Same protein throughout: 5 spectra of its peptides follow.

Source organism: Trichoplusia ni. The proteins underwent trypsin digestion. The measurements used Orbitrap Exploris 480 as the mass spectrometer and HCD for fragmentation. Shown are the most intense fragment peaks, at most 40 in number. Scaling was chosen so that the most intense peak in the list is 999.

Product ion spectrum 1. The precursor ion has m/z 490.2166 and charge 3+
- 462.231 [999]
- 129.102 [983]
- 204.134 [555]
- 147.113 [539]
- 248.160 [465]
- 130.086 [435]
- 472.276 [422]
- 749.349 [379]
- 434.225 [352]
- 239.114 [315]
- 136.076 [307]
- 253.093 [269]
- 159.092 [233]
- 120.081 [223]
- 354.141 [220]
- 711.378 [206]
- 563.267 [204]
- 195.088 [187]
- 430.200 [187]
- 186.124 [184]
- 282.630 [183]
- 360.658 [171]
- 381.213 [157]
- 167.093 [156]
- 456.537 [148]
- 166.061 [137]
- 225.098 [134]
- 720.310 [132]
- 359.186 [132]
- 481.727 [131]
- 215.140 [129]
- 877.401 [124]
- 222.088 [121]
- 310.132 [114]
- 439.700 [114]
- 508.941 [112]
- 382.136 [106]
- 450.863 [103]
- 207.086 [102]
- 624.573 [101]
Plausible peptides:
1) THN[Deamidated]THQWETEGK: 90%
Ions assigned:
y1 +K	147.11
y2 +G	204.13
y3(2+) +E	167.09
y4 +T	434.23
y5 +E	563.27
y6 +W	749.35
y7 +Q	877.40
y11(3+)	456.54
b2 +TH	239.11
b3 +N[Deamidated]	354.14
b6 +THQ	720.31
b6(2+)	360.66
y1-H2O	129.10
y1-NH3	130.09
y2-H2O	186.12
y7-H2O(2+)	430.20
imm. W	159.09

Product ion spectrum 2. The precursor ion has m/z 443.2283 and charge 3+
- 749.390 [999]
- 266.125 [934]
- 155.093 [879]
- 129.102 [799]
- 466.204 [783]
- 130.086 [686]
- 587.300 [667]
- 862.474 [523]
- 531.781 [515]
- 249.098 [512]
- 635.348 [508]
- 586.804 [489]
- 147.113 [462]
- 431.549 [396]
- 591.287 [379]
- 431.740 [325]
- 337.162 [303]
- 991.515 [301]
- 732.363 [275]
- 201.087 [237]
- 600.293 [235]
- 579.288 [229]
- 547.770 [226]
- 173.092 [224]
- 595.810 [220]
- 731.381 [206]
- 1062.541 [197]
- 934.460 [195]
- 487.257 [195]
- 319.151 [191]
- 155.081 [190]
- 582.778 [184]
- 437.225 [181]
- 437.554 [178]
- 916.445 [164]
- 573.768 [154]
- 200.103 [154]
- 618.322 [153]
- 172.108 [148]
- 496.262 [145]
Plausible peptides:
1) HQAEINSRTGSK: 99%
Ions assigned:
y1 +K	147.11
y6	635.35
y7 +N	749.39
y8 +I	862.47
y8(2+)	431.74
y9 +E	991.52
y9(2+)	496.26
y10(2+) +A	531.78
y11(2+) +Q	595.81
b2 +HQ	266.13
b3 +A	337.16
b4 +E	466.20
b5 +I	579.29
b10(2+)	547.77
b11(2+) +S	591.29
y1-H2O	129.10
y1-NH3	130.09
y6-NH3	618.32
y7-H2O	731.38
y7-NH3	732.36
y9-H2O(2+)	487.26
y11-H2O(2+)	586.80
y11-NH3(2+)	587.30
b2-NH3	249.10
b3-H2O	319.15
b11-NH3(2+)	582.78
parent-H2O(3+)	437.23
parent-NH3(3+)	437.55
internal QA-CO	172.11
internal AE-CO	173.09
internal QA	200.10
internal AE	201.09

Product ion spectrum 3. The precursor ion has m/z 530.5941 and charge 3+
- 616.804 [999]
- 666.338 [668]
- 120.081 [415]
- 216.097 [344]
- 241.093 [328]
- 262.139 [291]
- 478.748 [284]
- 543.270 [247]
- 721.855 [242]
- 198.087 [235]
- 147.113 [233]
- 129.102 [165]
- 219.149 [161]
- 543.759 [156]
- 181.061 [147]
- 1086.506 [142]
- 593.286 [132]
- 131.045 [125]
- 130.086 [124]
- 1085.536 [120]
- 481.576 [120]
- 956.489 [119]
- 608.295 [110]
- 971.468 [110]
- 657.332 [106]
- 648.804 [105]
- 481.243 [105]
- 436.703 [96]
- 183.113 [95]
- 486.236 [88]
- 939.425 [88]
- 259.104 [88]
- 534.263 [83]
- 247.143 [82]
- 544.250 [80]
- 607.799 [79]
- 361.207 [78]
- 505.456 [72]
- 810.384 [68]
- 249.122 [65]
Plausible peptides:
1) [Carbamyl]-SQVFESTRHNVDK: 90%
Ions assigned:
y1 +K	147.11
y2 +D	262.14
y3 +V	361.21
y8	956.49
y8(2+)	478.75
y9 +E	1085.54
y9(2+)	543.27
y10(2+) +F	616.80
y11(2+) +V	666.34
b1 +[Carbamyl]-S	131.05
b2 +Q	259.10
y1-H2O	129.10
y1-NH3	130.09
y9-H2O(2+)	534.26
y10-H2O(2+)	607.80
y10-NH3(2+)	608.30
y11-H2O(2+)	657.33
y12-NH3(2+)	721.86
b2-H2O	241.09
internal VF-CO	219.15
internal VF	247.14
imm. F	120.08

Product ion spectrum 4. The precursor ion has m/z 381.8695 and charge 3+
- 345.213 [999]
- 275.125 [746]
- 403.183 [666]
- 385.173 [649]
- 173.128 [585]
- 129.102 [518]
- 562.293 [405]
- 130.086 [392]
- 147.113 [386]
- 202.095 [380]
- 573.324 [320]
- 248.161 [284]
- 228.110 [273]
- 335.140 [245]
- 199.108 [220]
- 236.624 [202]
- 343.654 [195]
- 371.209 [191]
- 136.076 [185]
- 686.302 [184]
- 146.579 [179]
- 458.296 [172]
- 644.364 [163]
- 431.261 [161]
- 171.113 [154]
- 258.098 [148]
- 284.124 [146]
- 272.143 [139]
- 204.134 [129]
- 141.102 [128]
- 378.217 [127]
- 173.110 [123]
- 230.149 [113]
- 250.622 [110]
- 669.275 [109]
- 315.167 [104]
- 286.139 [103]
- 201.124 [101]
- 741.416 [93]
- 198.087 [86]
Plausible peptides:
1) HHQPADLPTK: 99%
Ions assigned:
y1 +K	147.11
y2 +T	248.16
y3 +P	345.21
y3(2+)	173.11
y4 +L	458.30
y5 +D	573.32
y6 +A	644.36
y7 +P	741.42
y7(2+)	371.21
b2 +HH	275.13
b3 +Q	403.18
b3(2+)	202.10
b4(2+) +P	250.62
b5(2+) +A	286.14
b6 +D	686.30
b6(2+)	343.65
y1-H2O	129.10
y1-NH3	130.09
y2-H2O	230.15
b3-H2O	385.17
b6-NH3	669.28
b6-NH3(2+)	335.14
internal PT-CO	171.11
internal PT	199.11
internal PAD	284.12

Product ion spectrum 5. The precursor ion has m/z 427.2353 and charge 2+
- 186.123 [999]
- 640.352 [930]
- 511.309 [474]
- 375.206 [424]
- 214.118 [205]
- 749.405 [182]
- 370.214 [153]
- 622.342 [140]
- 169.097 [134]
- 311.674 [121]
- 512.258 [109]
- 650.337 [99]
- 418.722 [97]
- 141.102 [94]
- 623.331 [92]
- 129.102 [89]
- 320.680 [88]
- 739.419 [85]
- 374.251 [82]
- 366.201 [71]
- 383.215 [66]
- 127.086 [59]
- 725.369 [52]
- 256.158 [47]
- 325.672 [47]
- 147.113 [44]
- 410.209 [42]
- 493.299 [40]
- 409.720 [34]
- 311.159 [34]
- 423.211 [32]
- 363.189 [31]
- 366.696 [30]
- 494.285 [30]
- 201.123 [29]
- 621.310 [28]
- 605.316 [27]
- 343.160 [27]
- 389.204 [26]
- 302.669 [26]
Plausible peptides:
1) NVEHRAK: 98%
Ions assigned:
y1 +K	147.11
y3 +RA	374.25
y4 +H	511.31
y4(2+)	256.16
y5 +E	640.35
y5(2+)	320.68
y6 +V	739.42
y6(2+)	370.21
b2 +NV	214.12
b3 +E	343.16
y1-H2O	129.10
y2-NH3	201.12
y4-H2O	493.30
y4-NH3	494.29
y5-H2O	622.34
y5-NH3	623.33
y5-H2O(2+)	311.67
a2	186.12
parent-NH3(2+)	418.72
internal EHR	423.21

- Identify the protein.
  Ankyrin repeat domain-containing protein 17 isoform X1 (LOC113496677, A0A7E5VUF2).